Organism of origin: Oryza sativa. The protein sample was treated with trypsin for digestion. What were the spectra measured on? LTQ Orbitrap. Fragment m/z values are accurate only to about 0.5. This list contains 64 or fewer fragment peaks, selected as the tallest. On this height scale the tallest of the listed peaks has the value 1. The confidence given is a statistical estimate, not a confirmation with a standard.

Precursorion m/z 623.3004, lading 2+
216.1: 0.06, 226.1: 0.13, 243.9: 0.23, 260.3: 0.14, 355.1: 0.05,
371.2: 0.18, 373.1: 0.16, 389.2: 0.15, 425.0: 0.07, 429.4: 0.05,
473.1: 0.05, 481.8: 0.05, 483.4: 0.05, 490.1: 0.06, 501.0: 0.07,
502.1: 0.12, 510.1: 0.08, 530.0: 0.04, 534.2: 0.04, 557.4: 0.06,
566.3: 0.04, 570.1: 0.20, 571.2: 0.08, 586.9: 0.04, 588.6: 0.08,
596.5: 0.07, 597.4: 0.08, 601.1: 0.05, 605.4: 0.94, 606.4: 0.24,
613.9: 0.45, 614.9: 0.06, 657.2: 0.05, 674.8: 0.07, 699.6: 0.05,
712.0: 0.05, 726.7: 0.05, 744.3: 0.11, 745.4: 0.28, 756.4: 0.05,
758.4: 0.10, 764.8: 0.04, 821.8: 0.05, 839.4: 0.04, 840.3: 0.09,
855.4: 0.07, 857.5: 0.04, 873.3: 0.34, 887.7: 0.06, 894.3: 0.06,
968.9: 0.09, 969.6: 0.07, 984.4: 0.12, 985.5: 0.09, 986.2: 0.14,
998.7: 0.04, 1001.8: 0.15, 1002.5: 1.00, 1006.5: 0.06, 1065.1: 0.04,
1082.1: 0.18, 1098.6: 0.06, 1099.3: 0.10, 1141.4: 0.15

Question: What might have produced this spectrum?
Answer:
1. NEEQNELELK [0.99]

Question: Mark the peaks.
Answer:
- 216.1: a2
- 226.1: b2-H2O
- 243.9: b2
- 260.3: y2
- 355.1: b3-H2O
- 371.2: y3-H2O
- 373.1: b3
- 389.2: y3
- 473.1: a4
- 501.0: b4
- 502.1: y4 or y8++
- 566.3: y9++
- 613.9: parent-H2O++
- 744.3: b6
- 745.4: y6
- 839.4: b7-H2O
- 840.3: b7-NH3
- 855.4: y7-H2O
- 857.5: b7
- 873.3: y7
- 984.4: y8-H2O
- 985.5: y8-H2O isotope
- 986.2: b8
- 1002.5: y8
- 1099.3: b9